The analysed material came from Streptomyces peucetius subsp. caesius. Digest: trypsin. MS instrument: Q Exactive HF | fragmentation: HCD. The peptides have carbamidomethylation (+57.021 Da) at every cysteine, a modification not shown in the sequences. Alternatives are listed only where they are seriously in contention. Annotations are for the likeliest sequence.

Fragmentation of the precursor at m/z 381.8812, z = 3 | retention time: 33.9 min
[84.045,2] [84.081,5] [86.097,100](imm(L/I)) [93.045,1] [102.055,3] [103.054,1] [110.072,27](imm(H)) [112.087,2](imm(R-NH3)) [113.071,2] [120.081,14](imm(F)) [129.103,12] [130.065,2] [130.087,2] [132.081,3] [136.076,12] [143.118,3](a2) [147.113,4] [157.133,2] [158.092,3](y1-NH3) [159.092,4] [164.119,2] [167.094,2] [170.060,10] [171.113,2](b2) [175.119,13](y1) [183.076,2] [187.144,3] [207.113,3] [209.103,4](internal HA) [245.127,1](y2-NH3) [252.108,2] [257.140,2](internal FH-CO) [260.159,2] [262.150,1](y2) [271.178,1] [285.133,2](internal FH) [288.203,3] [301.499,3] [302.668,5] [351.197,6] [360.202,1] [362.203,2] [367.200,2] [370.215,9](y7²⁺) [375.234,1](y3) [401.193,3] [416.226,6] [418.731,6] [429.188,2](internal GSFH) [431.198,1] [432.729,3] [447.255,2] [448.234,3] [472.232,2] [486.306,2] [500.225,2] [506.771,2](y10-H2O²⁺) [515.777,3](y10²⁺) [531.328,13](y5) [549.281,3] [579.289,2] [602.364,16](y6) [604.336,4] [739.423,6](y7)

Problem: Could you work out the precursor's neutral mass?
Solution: Take the m/z, subtract 1.00728, multiply what remains by 3, and you get 1142.622 Da.

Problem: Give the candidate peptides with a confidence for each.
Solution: IGSFHAGVLSR, 0.99